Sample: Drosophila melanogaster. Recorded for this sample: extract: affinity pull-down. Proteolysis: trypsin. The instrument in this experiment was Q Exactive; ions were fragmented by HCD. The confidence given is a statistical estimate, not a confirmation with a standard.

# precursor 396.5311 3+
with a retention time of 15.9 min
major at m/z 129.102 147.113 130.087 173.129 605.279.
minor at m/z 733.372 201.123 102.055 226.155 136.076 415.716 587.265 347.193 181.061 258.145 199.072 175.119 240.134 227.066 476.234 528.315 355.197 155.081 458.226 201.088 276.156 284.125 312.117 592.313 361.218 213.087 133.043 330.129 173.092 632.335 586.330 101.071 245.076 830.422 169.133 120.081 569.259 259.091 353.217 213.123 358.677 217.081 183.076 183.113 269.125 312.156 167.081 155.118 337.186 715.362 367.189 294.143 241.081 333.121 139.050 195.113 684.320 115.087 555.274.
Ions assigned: [(147.113, "y1 +K"), (276.156, "y2 +E"), (347.193, "y3 +A"), (476.234, "y4 +E"), (605.279, "y5 +E"), (733.372, "y6 +K"), (367.189, "y6 2+"), (830.422, "y7 +P"), (415.716, "y7 2+"), (245.076, "b2 +ED"), (129.102, "y1-H2O"), (130.087, "y1-NH3"), (258.145, "y2-H2O"), (458.226, "y4-H2O"), (587.265, "y5-H2O"), (715.362, "y6-H2O"), (358.677, "y6-NH3 2+"), (227.066, "b2-H2O"), (102.055, "a1"), (217.081, "a2"), (312.117, "internal EEA-H2O"), (330.129, "internal EEA"), (337.186, "internal PKE-H2O"), (355.197, "internal PKE"), (555.274, "internal PKEEA"), (684.320, "internal PKEEAE")]
Peptide call: EDIPKEEAEK
ID confidence: 99%
PTMs: none; Elemental formula: C50H82N12O21; Error: -0.2 ppm; Matched intensity: 58%; Cleavages seen: 8 of 9; Taxon: Drosophila melanogaster; Neutral mass: 1186.571 Da